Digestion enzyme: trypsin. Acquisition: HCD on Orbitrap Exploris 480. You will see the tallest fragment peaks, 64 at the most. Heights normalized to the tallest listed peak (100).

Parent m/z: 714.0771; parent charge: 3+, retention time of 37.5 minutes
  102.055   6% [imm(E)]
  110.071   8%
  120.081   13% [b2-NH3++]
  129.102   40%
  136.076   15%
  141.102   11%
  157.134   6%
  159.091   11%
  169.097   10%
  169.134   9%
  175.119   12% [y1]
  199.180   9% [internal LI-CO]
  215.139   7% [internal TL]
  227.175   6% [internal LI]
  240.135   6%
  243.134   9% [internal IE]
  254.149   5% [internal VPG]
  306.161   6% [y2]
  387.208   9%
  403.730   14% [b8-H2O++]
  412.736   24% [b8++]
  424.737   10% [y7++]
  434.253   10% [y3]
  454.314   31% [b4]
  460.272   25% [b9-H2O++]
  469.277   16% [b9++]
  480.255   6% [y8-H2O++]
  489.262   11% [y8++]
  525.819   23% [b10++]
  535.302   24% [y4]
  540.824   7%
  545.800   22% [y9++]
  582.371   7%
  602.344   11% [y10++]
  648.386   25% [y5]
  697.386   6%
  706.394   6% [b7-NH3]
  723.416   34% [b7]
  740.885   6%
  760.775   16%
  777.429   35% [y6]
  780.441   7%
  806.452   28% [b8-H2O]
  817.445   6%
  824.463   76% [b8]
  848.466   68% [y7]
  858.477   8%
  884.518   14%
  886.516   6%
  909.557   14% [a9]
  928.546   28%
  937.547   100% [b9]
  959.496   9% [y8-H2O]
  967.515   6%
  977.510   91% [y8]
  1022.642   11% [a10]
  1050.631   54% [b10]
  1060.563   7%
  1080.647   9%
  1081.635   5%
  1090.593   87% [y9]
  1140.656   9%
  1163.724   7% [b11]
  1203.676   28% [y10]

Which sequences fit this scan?
1. RVVVPGDTLIIEAELTKMR | 0.99

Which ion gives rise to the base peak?
For m/z 937.547, the assignment is b9: the first 9 residues (RVVVPGDTL), charge 1+.